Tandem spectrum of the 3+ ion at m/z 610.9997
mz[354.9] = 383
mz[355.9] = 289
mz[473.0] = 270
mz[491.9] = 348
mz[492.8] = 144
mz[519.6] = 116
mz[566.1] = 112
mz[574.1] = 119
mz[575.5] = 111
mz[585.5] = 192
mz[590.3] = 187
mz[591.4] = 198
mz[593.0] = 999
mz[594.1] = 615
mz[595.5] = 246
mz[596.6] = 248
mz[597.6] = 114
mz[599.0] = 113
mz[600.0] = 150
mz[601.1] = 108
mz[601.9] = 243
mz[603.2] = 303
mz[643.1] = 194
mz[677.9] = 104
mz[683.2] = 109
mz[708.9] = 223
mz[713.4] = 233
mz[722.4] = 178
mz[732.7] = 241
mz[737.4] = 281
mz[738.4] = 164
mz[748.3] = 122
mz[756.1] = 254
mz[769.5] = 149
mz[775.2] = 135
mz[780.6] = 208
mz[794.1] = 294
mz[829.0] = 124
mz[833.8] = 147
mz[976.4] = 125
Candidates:
- [+57.0215]-RNDSIIVDIFHGLFK (confidence 45%)
Fragment assignments:
y6 748.3
y8 976.4
b13++ 769.5

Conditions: Enzymatic digestion was performed using trypsin. Fragmented by CID. The fragment scans are low resolution (about ±0.5 m/z).